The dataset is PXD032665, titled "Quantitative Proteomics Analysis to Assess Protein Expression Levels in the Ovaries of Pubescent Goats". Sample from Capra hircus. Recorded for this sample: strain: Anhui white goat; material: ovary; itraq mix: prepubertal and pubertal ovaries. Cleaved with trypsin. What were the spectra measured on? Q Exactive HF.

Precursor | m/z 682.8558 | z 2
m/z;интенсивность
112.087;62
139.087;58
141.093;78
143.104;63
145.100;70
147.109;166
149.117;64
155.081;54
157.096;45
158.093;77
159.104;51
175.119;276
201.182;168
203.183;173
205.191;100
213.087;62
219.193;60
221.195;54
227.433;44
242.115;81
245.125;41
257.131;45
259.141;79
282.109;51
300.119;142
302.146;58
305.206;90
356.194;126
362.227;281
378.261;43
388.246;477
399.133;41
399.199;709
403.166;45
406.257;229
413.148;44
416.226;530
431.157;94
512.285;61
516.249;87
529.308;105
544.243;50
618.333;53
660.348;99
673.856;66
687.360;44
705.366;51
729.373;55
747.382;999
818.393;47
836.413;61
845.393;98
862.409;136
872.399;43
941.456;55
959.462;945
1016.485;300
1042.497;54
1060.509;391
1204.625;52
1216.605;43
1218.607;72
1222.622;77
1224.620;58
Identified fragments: 175.12 y1+ +R, 416.23 y4+ +PGS, 529.31 y5+ +L, 660.35 y6+ +M, 747.38 y7+ +S, 862.41 y8+ +D, 959.46 y9+ +P, 406.26 b1+ +[iTRAQ8plex]-T, 618.33 b3+ +PD, 705.37 b4+ +S, 836.41 b5+ +M, 158.09 y1-NH3+, 245.13 y2-NH3+, 302.15 y3-NH3+, 399.20 y4-NH3+, 512.29 y5-NH3+, 729.37 y7-H2O+, 845.39 y8-NH3+, 941.46 y9-H2O+, 687.36 b4-H2O+, 818.39 b5-H2O+, 378.26 a1+, 673.86 p-H2O++, 155.08 int PG, 213.09 int PD, 242.12 int PGS, 282.11 int PDS-H2O, 300.12 int PDS, 431.16 int PDSM, 544.24 int PDSML, 112.09 imm(R-NH3)
Rank 1: [iTRAQ8plex]-TPDSMLPGSR
Posterior probability: 99%
Modifications: an iTRAQ 8-plex tag on the N-terminus
Formula: C50[13C]7H97N16[15N]O19S
Precursor error: -7.5 ppm
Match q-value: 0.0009
Observed mass: 1363.697 Da
Residues whose order the peaks leave open: P7-S9